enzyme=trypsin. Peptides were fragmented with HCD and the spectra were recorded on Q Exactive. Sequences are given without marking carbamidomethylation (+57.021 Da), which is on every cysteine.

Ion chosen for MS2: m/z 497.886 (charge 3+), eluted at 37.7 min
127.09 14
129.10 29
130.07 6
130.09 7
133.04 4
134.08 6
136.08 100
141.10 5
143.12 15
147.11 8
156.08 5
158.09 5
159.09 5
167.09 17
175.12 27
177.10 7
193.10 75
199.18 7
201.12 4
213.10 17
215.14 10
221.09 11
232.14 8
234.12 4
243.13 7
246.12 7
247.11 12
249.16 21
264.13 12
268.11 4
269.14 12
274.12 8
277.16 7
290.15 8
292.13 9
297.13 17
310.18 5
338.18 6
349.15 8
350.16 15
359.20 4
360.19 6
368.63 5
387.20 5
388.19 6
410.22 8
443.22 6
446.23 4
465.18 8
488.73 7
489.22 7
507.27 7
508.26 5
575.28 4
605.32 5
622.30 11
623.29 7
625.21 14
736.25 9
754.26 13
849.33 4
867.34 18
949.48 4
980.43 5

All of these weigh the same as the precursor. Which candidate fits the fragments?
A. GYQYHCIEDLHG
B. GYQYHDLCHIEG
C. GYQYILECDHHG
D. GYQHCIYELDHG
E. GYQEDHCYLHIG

Answer C: GYQYILECDHHG. b and y ions matched in the spectrum: 4 for A, 3 for B, 9 for C, 3 for D and 2 for E.

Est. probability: 99%
Fragment ions: 213.10 -> y2 +HG, 350.16 -> y3 +H, 465.18 -> y4 +D, 625.21 -> y5 +C, 754.26 -> y6 +E, 867.34 -> y7 +L, 980.43 -> y8 +I, 221.09 -> b2 +GY, 349.15 -> b3 +Q, 736.25 -> y6-18, 368.63 -> y6-18^2, 849.33 -> y7-18, 193.10 -> a2, 215.14 -> LE-28 internal, 243.13 -> LE internal, 249.16 -> YI-28 internal, 264.13 -> YQ-28 internal, 277.16 -> YI internal, 292.13 -> YQ internal, 133.04 -> imm(C(cam)), 136.08 -> imm(Y)